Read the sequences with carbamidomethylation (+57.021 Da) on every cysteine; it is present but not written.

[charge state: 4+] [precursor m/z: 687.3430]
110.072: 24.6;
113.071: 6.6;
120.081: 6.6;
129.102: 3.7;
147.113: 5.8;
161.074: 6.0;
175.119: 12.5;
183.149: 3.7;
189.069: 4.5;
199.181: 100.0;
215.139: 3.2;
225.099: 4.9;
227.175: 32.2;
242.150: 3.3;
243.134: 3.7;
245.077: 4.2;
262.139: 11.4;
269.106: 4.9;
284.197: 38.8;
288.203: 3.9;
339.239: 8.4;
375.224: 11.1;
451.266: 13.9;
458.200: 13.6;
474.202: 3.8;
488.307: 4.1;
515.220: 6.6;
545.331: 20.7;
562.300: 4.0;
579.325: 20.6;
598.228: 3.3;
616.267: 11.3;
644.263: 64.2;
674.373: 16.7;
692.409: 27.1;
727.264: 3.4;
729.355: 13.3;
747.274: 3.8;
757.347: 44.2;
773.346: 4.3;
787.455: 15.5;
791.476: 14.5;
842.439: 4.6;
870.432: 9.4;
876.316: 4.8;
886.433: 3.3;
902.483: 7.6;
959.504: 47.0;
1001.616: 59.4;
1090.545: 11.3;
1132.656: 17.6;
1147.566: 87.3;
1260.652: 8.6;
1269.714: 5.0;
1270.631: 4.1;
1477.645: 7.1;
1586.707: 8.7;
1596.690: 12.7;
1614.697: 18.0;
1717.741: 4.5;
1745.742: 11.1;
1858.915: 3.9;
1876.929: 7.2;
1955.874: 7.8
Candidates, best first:
- RGEDGEIIEDEFSHMPIVLQYLR (0.99)
Modified residues: none
Chemical formula: C121H188N32O39S
Calculated monoisotopic mass: 2745.3432 Da
Mass error: -0.1 ppm
Backbone bonds with an ion: 14 of 22
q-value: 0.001
Protein match: Mitochondrial import inner membrane translocase subunit TIM50 (LOC118274163, A0A2H1WSQ7)
Position in protein: 126-148
Taxon: Spodoptera frugiperda
Marked peaks: 110.07 (H immonium), 120.08 (F immonium), 175.12 (y1), 199.18 (int II-CO), 215.14 (int EI-CO), 225.10 (int SH), 227.18 (int II), 242.15 (int LQ), 243.13 (int EI), 245.08 (int ED), 269.11 (int HM), 288.20 (y2), 451.27 (y3), 458.20 (b4), 515.22 (b5), 562.30 (y4-NH3), 579.33 (y4), 616.27 (a6), 644.26 (b6), 692.41 (y5), 729.36 (a7), 757.35 (b7), 791.48 (y6), 842.44 (a8), 870.43 (b8), 1001.62 (y8), 1132.66 (y9), 1269.71 (y10), 1477.65 (b13), 1586.71 (a14), 1596.69 (b14-H2O), 1614.70 (b14), 1717.74 (a15), 1745.74 (b15), 1858.92 (y15-H2O), 1876.93 (y15), 1955.87 (b17)

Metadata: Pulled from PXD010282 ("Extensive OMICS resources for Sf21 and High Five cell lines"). Species listed for the study: Spodoptera frugiperda and Trichoplusia ni. The sample: strain: Sf21; material: cells; extract: tryptic peptides, high pH reversed-phase prefractionated; method: MaxQuant Andromeda peak list, HCD FTMS. The digestion used trypsin. Where isotope peaks gave a fragment's charge, it was converted to its singly charged m/z.